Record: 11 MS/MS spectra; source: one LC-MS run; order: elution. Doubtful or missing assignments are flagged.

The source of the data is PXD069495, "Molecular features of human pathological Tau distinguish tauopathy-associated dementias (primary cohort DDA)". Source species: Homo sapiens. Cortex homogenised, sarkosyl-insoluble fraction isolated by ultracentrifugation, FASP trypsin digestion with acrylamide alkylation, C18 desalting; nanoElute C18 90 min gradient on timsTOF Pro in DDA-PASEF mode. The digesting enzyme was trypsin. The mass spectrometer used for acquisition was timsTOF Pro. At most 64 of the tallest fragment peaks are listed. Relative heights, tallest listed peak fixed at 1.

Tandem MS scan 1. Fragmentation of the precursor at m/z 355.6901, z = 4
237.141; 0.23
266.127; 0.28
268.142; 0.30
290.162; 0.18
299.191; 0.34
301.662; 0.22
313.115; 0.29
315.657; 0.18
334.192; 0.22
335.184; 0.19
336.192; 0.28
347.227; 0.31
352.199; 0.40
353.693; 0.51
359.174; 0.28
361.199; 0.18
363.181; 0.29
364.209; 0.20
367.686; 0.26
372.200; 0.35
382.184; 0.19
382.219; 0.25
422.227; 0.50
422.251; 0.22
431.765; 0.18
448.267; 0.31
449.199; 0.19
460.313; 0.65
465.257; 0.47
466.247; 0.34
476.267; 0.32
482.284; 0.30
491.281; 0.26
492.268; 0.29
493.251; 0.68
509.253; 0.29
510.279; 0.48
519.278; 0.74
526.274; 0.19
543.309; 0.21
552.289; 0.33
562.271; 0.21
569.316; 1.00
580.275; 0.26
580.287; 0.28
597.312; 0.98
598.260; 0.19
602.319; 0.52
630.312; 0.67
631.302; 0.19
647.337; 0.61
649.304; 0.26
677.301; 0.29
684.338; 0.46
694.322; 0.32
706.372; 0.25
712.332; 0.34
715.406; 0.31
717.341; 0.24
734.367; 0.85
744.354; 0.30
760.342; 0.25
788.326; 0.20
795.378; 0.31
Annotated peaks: y3 (347.227), y4 (460.313), y5++ (299.191), b5 (598.260), b6-H2O (677.301)
ID: (-18.01)-EDSQRPGAHLTVK
Confidence in the match: 0.25
Could also be: something unlisted (prob. 0.75)

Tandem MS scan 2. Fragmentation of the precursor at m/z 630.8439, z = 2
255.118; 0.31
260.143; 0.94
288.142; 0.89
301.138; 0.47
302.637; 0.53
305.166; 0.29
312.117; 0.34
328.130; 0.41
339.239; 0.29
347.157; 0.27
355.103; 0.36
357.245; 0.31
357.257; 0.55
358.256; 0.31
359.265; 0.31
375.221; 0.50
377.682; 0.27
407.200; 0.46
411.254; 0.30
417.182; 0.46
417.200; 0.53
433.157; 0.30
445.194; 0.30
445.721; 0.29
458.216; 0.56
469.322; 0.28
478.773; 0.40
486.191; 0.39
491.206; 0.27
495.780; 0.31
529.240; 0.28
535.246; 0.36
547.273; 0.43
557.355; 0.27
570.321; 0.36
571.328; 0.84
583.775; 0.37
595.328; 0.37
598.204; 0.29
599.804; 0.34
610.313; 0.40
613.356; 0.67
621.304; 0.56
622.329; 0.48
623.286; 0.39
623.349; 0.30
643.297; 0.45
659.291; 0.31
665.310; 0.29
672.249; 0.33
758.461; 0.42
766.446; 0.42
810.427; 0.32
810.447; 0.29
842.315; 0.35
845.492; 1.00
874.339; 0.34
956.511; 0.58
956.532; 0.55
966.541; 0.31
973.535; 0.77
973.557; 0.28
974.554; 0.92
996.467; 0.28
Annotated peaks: y3 (357.245), y6 (758.461), y7 (845.492), y8 (973.557), b2 (288.142), y3-H2O (339.239), y8-NH3 (956.532), y8-NH3++ (478.773), a2 (260.143), precursor-NH3++ (622.329)
ID: C(+71.04)LQSC(+71.04)VKPLK
Confidence in the match: 0.65
Could also be: something unlisted (prob. 0.35)

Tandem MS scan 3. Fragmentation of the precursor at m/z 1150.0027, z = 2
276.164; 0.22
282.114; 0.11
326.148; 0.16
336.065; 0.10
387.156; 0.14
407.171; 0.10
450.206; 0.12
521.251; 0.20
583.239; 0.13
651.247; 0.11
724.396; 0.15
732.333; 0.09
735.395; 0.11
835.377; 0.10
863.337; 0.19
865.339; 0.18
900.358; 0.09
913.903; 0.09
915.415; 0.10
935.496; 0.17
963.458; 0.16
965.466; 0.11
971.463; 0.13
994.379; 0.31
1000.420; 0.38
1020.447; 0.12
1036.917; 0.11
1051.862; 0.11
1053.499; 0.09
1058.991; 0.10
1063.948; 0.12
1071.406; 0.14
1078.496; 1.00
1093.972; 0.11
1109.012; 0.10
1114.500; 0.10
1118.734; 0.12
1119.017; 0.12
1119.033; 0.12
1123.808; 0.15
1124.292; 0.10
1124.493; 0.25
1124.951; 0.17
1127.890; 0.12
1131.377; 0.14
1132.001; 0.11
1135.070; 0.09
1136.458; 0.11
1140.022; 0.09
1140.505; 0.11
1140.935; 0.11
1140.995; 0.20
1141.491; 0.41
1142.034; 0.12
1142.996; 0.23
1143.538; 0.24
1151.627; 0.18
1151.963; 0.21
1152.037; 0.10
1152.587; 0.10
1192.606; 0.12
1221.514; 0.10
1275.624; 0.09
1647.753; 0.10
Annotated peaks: y2 (276.164), y3 (450.206), y4 (521.251), y6 (735.395), y9 (963.458), y10 (1078.496), y18++ (1000.420), b8 (863.337), b9 (994.379), b11 (1221.514), precursor-H2O++ (1140.995), precursor-NH3++ (1141.491)
ID: EGIC(+71.04)GSC(+71.04)AMNIN(+0.98)GGNTLAC(+71.04)TR
Confidence in the match: 0.65
Could also be: something unlisted (prob. 0.35)

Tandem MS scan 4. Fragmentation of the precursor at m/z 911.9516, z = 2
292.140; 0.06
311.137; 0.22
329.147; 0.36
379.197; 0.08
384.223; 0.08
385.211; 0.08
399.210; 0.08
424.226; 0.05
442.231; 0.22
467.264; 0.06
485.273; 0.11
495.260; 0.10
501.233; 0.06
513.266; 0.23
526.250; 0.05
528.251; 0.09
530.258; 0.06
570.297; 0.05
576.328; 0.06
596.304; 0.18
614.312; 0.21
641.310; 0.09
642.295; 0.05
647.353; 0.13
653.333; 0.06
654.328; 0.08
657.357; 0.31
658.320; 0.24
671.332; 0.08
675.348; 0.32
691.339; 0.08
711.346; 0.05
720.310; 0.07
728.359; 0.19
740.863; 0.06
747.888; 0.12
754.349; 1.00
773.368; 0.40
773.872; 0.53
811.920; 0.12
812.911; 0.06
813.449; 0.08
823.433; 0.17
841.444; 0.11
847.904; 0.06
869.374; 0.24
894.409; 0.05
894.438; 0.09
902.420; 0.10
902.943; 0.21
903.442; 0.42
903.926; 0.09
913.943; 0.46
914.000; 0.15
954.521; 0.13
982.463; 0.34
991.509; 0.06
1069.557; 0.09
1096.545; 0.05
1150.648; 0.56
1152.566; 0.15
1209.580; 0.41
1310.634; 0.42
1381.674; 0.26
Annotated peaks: y3 (399.210), y4 (528.251), y6 (754.349), y7 (869.374), y8 (982.463), y10 (1152.566), y11 (1209.580), y12 (1310.634), y13 (1381.674), y13++ (691.339), y14++ (747.888), y15++ (811.920), b3 (329.147), b4 (442.231), b5 (513.266), b6 (614.312), b7 (671.332), b8 (728.359), b9 (841.444), b10 (954.521), b11 (1069.557), b3-H2O (311.137), b4-H2O (424.226), b5-H2O (495.260), b6-H2O (596.304), b7-H2O (653.333), b9-H2O (823.433), a5 (485.273), a9 (813.449), precursor-H2O++ (902.943), precursor-NH3++ (903.442), internal AQIA (384.223)
ID: EAQIATGGIIDPEESHR
Confidence in the match: 0.99
Explained intensity: 59% | Protein: Plectin (PLEC, Q15149)

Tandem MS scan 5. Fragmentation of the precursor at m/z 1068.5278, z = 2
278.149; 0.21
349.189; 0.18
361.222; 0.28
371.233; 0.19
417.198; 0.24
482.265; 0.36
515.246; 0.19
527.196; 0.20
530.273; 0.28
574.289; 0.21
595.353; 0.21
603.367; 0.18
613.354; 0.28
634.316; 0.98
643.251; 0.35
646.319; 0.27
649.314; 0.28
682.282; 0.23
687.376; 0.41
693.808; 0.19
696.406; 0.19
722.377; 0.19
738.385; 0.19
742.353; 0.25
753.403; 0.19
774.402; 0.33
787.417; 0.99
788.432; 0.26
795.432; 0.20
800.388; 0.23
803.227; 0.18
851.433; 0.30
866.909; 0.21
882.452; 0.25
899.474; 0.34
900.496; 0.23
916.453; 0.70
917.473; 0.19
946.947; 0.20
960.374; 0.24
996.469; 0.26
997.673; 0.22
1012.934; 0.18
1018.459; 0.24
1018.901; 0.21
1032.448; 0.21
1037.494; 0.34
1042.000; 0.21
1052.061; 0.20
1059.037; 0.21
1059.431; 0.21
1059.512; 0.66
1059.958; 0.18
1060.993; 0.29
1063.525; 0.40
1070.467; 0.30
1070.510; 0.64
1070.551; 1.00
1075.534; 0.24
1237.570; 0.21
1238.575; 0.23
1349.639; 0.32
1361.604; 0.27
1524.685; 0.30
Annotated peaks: y7 (787.417), y8 (916.453), y9 (1063.525), y10 (1237.570), b4 (371.233), b6 (613.354), b9 (899.474), b12 (1349.639), b5-H2O (482.265), b9-NH3 (882.452), precursor-H2O++ (1059.512), y10 iso1 (1238.575)
ID: LSVAEITNAC(+71.04)FEPANQMVK
Confidence in the match: 0.75
Could also be: something unlisted (prob. 0.25)

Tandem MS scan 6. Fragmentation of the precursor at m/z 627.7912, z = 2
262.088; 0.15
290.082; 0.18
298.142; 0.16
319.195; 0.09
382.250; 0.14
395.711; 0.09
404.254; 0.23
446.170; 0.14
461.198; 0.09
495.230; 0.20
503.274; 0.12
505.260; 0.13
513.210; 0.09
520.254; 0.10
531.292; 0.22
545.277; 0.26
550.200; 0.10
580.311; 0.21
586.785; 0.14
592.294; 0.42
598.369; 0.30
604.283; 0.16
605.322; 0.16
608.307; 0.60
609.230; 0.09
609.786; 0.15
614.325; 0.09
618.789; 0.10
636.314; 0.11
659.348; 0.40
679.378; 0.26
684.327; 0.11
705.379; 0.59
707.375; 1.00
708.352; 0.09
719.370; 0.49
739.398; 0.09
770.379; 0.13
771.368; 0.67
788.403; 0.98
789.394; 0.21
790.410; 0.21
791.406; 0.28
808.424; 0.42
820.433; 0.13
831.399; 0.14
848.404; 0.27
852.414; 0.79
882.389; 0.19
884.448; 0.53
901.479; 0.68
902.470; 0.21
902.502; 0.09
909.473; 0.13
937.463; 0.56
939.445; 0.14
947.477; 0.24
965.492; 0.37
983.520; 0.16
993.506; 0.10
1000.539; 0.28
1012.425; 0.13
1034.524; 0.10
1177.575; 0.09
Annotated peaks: y3 (319.195), y5 (505.260), y6 (592.294), y7 (705.379), y8 (852.414), y9 (965.492), b2 (290.082), b4 (550.200), y9-H2O (947.477), a2 (262.088), precursor-H2O++ (618.789)
ID: DC(+71.04)IM(+15.99)LSGETAK
Confidence in the match: 0.99
Explained intensity: 19%

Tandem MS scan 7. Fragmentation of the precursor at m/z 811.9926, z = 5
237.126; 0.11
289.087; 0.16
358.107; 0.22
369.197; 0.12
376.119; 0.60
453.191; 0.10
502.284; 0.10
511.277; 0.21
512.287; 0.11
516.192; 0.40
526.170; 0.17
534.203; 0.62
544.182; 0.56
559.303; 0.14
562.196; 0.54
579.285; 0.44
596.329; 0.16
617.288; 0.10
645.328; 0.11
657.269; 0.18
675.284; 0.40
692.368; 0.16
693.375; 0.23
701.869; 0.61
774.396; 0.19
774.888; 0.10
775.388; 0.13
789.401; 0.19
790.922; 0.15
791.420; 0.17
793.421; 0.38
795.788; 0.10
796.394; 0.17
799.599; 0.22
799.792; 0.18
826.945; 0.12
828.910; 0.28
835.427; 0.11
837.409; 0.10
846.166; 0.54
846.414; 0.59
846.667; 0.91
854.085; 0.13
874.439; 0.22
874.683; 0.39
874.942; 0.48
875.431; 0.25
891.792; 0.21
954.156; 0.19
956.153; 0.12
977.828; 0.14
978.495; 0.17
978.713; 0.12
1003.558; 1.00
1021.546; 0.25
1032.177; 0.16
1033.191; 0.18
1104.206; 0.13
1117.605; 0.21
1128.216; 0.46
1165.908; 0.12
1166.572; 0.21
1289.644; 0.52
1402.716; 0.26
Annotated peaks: y3 (369.197), y6 (596.329), y10 (1021.546), y10++ (511.277), y15++ (790.922), y27+++ (954.156), y28+++ (977.828), y29+++ (1032.177), y31+++ (1104.206), b2 (289.087), b3 (376.119), b4 (562.196), b5 (675.284), y8-H2O (793.421), y10-H2O (1003.558), y10-H2O++ (502.284), y19-H2O++ (978.495), b3-H2O (358.107), b4-H2O (544.182), b5-H2O (657.269), a4 (534.203), y15++ iso1 (791.420)
ID: (+27.99)-EMSWIADTYASTIGHYDINAHAC(+71.04)VTGKPISQGGIHGR
Confidence in the match: 0.40
Could also be: something unlisted (prob. 0.60)

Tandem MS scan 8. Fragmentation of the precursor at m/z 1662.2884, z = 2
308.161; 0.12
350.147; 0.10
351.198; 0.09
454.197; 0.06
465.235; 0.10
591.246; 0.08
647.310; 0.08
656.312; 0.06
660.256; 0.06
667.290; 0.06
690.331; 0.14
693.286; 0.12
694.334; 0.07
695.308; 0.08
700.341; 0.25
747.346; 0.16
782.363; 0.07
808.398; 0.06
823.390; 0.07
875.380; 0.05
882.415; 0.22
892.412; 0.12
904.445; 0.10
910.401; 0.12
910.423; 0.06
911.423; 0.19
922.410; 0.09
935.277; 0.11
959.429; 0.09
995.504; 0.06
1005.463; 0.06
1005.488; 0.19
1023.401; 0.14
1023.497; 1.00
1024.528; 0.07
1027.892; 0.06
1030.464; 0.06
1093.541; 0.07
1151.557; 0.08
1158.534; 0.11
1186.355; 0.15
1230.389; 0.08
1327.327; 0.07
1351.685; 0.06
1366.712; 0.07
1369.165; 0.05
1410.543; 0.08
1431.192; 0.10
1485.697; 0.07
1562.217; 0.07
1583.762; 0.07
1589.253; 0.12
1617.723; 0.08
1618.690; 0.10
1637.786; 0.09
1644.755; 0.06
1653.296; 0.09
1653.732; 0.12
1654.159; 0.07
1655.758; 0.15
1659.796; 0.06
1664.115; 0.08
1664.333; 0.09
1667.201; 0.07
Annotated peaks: y3 (351.198), y5 (700.341), y28++ (1562.217), b7 (690.331), b8 (747.346), b9 (910.423), b10 (1023.497), b14 (1485.697), b16 (1655.758), y16-NH3++ (911.423), b9-H2O (892.412), b10-H2O (1005.488), b16-H2O (1637.786), a9 (882.415), a10 (995.504), precursor-H2O++ (1653.296), precursor-NH3++ (1653.732)
ID: SLTTGETGYIPSN(+0.98)YVAPVDSIQAEEWYFGK
Confidence in the match: 0.40
Could also be: SLTTGETGYIPSNYVAPVDSIQ(+0.98)AEEWYFGK (prob. 0.10); something unlisted (prob. 0.50)
These differ only in where the modification sits.

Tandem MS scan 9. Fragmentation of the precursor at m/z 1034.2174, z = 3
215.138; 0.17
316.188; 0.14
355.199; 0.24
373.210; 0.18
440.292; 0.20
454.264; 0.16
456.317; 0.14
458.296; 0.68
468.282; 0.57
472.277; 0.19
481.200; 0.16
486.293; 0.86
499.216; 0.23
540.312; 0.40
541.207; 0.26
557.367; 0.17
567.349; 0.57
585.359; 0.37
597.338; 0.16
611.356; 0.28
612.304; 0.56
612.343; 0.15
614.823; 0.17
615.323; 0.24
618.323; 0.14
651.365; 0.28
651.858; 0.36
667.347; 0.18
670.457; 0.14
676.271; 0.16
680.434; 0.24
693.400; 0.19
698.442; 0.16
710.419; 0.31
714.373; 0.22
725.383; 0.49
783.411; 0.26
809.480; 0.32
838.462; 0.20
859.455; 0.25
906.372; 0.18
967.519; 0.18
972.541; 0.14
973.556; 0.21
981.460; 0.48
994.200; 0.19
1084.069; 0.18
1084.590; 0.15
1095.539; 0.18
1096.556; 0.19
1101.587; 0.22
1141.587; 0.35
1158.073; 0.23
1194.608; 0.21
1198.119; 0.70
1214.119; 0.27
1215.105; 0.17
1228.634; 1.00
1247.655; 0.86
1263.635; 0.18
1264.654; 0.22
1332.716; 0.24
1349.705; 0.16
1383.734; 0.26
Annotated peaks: nothing assigned
ID: none found

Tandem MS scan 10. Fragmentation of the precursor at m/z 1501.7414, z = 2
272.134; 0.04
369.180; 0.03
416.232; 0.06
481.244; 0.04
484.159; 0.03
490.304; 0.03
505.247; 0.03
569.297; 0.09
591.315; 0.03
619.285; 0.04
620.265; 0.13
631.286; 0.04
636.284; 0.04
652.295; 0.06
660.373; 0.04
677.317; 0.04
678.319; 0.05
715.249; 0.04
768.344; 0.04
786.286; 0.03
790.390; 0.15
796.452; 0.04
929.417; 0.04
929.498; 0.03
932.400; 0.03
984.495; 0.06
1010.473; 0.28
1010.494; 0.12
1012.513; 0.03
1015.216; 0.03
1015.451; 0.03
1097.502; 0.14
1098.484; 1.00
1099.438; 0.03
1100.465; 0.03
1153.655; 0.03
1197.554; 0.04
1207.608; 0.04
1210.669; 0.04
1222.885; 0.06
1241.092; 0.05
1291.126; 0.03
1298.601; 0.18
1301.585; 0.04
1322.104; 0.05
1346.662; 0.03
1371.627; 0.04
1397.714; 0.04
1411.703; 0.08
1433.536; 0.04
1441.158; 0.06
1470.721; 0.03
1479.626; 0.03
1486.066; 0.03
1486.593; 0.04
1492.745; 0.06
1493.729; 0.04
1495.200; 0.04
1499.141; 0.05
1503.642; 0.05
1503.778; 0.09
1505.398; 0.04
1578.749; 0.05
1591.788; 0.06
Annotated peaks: y5 (620.265), y9 (1098.484), y10 (1197.554), y11 (1298.601), y12 (1411.703), b6 (677.317), b7 (790.390), b9 (1010.473), b14 (1492.745), b15 (1591.788), y13-NH3 (1493.729)
ID: EIAEAYLGYPVTNAVITVPAYFN(+0.98)DSQR
Confidence in the match: 0.35
Could also be: EIAEAYLGYPVTNAVITVPAYFNDSQR(+0.98) (prob. 0.25); EIAEAYLGYPVTNAVITVPAYFNDSQ(+0.98)R (prob. 0.10); something unlisted (prob. 0.30)
These differ only in where the modification sits.

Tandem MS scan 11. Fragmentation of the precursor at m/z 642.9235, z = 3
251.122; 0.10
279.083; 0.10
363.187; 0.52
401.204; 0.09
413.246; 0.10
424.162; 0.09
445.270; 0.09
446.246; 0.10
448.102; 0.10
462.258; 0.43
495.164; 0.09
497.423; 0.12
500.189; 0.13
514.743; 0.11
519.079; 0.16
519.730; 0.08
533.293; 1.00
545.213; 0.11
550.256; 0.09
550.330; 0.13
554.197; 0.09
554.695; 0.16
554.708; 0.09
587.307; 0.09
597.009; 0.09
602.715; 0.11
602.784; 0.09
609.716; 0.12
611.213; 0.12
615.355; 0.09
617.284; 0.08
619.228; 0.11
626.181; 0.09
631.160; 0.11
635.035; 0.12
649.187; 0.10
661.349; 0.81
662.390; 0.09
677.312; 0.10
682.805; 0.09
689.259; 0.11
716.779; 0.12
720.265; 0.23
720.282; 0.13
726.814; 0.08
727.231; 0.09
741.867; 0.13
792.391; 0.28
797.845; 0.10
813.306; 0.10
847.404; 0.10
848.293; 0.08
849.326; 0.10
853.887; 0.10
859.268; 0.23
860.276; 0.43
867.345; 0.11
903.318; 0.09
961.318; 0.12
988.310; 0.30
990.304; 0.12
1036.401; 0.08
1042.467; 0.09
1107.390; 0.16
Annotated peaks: y3 (363.187), y4 (462.258), y5 (533.293), y6 (661.349), y7 (792.391), b5 (631.160), b7 (859.268), b8 (988.310)
ID: AYDDLLDEFMQAVTDK with an iron(III) ion in place of three protons (+52.911 Da); the site is not settled
Confidence in the match: 0.90
Protein: NADP-dependent malic enzyme, mitochondrial (ME3, Q16798)